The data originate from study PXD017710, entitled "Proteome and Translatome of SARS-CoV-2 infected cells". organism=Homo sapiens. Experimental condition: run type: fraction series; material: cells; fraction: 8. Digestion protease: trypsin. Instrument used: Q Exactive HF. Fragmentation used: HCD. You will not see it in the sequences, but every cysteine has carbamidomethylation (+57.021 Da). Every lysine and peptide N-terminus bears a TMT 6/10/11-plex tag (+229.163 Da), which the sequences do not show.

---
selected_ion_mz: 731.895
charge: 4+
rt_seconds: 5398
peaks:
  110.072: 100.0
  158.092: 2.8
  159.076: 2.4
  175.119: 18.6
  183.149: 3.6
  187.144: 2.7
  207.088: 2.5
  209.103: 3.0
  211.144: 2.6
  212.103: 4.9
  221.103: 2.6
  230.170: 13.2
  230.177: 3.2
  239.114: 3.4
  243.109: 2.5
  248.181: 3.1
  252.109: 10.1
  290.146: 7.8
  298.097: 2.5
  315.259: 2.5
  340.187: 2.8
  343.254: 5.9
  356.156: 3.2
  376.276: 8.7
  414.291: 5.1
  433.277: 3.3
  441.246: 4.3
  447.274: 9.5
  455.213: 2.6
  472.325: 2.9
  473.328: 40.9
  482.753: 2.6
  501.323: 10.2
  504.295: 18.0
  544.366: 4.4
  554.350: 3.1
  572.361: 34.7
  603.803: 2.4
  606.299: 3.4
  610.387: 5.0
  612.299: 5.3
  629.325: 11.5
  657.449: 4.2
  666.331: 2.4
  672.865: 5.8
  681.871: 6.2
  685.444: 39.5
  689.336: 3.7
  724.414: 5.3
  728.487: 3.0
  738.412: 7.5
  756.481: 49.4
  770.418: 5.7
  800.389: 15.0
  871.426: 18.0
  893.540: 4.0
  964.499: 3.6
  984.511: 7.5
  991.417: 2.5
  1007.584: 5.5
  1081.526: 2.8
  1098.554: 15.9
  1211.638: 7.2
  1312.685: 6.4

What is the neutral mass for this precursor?
2923.551 Da, from (m/z − 1.00728) × 4.

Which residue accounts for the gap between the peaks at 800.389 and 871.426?
The interval measures 71.037 and matches alanine (A), residue mass 71.037.

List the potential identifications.
LASALAHNPNSGLHTINLAGNPLEDR
Reliability: 99%
Close rivals: none found

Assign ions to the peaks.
{"175.12": "y1 +R", "290.15": "y2 +D", "629.33": "y5 +PLE", "800.39": "y7 +GN", "871.43": "y8 +A", "984.51": "y9 +L", "1098.55": "y10 +N", "1211.64": "y11 +I", "1312.69": "y12 +T", "343.25": "b1 +L", "414.29": "b2 +A", "501.32": "b3 +S", "572.36": "b4 +A", "685.44": "b5 +L", "756.48": "b6 +A", "893.54": "b7 +H", "447.27": "b7 2+", "1007.58": "b8 +N", "504.30": "b8 2+", "681.87": "b12 2+", "738.41": "b13 2+ +L", "158.09": "y1-NH3", "612.30": "y5-NH3", "1081.53": "y10-NH3", "554.35": "b4-H2O", "672.87": "b12-H2O 2+", "315.26": "a1", "473.33": "a3", "544.37": "a4", "657.45": "a5", "728.49": "a6", "159.08": "internal AS", "183.15": "internal PL-CO", "209.10": "internal AH", "211.14": "internal PL", "212.10": "internal NP", "221.10": "internal HT-H2O", "239.11": "internal HT", "243.11": "internal AGN", "252.11": "internal HN", "340.19": "internal PLE", "356.16": "internal PNSG", "455.21": "internal PLED", "606.30": "internal PNSGLH", "110.07": "imm(H)", "230.17": "whole tag"}

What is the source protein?
F-actin-uncapping protein LRRC16A (CARMIL1, Q5VZK9), residues 266 to 291.